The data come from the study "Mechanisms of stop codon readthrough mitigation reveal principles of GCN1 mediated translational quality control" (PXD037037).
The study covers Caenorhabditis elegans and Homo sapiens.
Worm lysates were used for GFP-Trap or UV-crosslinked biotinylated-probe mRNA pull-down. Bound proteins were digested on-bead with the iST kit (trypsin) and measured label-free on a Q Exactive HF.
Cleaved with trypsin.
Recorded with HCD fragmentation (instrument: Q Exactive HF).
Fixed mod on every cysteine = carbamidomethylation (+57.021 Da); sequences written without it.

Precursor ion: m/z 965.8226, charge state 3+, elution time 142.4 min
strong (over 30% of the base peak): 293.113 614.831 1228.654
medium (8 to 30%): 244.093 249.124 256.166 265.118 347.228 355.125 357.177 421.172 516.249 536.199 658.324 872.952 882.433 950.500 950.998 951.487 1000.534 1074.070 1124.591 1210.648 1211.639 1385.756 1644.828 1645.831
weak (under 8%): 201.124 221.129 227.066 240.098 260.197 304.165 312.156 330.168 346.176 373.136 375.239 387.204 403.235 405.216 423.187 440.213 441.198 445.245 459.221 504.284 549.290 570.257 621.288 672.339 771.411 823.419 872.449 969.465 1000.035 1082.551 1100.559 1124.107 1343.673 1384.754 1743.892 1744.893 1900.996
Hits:
* YEQDITFVGVVGMLDPPRTEVSDSIK	99%
Modified residues: none | Monoisotopic mass: 2894.4372 Da | Intensity explained: 72% | Bonds covered: 12 of 25 | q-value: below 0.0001 | Source protein: Calcium-transporting ATPase (sca-1, G5EEK8) | Protein positions: 588-613 | Protein's organism: Caenorhabditis elegans | Residues whose order the peaks leave open: Y1-E2, I5-F7, G9-V10, G12-L14, P16-V21, S22-D23, I25-K26
Identified fragments:
201.124: int SI
221.129: int TF-CO
244.093: int QD
249.124: int TF
256.166: int VGV
260.197: y2
265.118: a2
293.113: b2
304.165: int FVG
312.156: int DIT-H2O
330.168: int DIT
347.228: y3
355.125: int EQD-H2O
357.177: int QDI
373.136: int EQD
387.204: int VVGM
403.235: int FVGV
405.216: int TFVG
421.172: b3
536.199: b4
549.290: y5
614.831: y11++
672.339: y12++
872.449: y16++
872.952: y16++ 13C
950.500: y18++
950.998: y18++ 13C
1000.035: y19++
1000.534: y19++ 13C
1210.648: y11-H2O
1211.639: y11-NH3
1228.654: y11
1343.673: y12
1644.828: y15
1645.831: y15 13C
1743.892: y16
1744.893: y16 13C